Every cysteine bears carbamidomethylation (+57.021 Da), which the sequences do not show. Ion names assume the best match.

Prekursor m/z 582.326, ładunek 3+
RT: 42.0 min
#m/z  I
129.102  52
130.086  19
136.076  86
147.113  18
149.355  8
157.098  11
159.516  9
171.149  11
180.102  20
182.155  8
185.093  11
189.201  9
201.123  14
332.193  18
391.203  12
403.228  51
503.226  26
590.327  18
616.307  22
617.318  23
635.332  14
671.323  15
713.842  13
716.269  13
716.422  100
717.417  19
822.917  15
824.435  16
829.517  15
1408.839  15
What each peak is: y1-H2O (129.102), y1-NH3 (130.086), y1 (147.113), y3 (332.193), y4 (403.228), b4 (503.226), b5 (616.307), y7 (716.422), y7 13C (717.417), y8 (829.517)
Best match: IM[Oxidation]QNIAQTISLIAGQK [fairly confident]
PTMs: oxidation on M2; Chemical formula: C75H133N21O24S; Calculated monoisotopic mass: 1743.9553 Da; Cleavages seen: 7 of 15; Protein's organism: Helicobacter pylori; Order taken from the database: I1-N4, A6-T8, S10-I12, G14-Q15

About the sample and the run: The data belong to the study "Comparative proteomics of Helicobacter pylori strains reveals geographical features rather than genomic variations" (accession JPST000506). Conditions of this sample: organism: Helicobacter pylori. Protein digestion was performed with trypsin.